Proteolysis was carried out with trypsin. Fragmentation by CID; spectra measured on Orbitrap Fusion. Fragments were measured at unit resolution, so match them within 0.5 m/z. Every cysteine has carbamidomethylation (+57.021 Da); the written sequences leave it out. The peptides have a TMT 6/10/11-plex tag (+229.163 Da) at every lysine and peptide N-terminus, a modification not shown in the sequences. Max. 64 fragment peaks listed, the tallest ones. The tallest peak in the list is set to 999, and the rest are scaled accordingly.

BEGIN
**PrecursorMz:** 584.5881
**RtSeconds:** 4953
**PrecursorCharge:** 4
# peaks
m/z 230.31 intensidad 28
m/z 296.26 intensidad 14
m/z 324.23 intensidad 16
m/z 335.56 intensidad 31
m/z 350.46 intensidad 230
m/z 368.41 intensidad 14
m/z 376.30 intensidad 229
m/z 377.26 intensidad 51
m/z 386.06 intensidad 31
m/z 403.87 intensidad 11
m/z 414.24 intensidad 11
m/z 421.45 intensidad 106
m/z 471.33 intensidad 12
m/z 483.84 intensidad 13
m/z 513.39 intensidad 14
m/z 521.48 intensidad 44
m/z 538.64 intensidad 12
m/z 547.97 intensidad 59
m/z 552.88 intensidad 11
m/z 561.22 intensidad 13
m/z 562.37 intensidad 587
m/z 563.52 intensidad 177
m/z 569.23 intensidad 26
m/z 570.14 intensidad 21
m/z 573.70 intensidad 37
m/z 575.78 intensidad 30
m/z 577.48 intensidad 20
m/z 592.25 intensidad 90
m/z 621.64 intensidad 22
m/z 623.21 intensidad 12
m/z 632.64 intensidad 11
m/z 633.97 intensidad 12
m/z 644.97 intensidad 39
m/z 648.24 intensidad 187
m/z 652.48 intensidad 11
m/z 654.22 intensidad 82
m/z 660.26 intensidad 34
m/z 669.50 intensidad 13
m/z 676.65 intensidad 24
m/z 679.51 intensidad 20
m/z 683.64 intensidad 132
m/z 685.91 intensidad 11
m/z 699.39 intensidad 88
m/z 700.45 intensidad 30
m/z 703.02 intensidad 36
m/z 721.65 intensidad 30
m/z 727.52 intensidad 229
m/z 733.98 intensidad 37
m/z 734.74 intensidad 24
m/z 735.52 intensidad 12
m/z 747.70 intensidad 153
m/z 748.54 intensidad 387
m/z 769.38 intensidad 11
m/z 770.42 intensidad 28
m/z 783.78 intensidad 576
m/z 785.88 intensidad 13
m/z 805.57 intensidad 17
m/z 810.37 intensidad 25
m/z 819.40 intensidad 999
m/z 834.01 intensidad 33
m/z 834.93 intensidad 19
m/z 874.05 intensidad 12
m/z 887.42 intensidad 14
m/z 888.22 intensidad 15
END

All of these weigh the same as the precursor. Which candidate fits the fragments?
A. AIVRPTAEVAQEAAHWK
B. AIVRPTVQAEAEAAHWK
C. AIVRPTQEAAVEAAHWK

AIVRPTVQAEAEAAHWK, choice B. Matches among the b and y ions: 23 for A, 28 for B and 24 for C.

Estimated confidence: 0.99
Fragment ions:
350.46  y3²⁺
376.30  y1
377.26  y1 M+1
421.45  y5²⁺
521.48  y7²⁺
547.97  b8²⁺
562.37  y2
563.52  y2 M+1
592.25  b15³⁺
621.64  y9²⁺
648.24  b10²⁺
654.22  b16³⁺
683.64  b11²⁺
699.39  y3
700.45  y3 M+1
747.70  b12²⁺
770.42  y4
783.78  b13²⁺
819.40  b14²⁺
834.01  y13²⁺